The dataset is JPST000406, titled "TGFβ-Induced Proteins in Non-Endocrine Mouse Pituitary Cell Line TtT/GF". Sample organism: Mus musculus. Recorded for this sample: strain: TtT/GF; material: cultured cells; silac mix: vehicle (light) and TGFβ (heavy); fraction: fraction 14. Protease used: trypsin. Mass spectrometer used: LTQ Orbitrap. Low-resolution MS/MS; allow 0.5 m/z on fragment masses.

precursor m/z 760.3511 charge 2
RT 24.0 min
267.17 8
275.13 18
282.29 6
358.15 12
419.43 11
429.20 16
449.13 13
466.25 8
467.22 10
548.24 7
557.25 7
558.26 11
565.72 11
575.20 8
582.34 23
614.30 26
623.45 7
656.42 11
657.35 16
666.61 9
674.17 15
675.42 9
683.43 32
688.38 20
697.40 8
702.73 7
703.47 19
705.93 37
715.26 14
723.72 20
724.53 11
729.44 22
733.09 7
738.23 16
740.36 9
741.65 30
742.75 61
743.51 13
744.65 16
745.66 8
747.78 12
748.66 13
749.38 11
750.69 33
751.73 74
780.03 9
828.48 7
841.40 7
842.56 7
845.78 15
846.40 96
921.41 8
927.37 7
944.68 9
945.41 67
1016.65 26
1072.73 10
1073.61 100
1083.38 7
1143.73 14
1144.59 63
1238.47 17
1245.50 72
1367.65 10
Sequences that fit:
* NC[Carbamidomethyl]TAGAVYTYHEK[Label:13C(6)] [0.99]
PTMs: carbamidomethylation on C2 and a heavy SILAC label on K13; Calculated mass: 1518.6869 Da; Error: +0.5 ppm; Matched intensity: 59%; Bonds covered: 12 of 12; Source protein: Nitric oxide synthase-interacting protein (Nosip, Q9D6T0)
Identified fragments:
b2 275.13
y2 282.29
b3-H2O 358.15
y3 419.43
b4-H2O 429.20
b6-H2O 557.25
b6-NH3 558.26
b6 575.20
y4 582.34
y11^2+ 623.45
b7-H2O 656.42
b7-NH3 657.35
b7 674.17
y5 683.43
y12^2+ 703.47
p-H2O^2+ 751.73
y6-H2O 828.48
y6 846.40
b9-NH3 921.41
y7-H2O 927.37
y7 945.41
y8 1016.65
y9 1073.61
b10-H2O 1083.38
y10 1144.59
b11 1238.47
y11 1245.50
b12 1367.65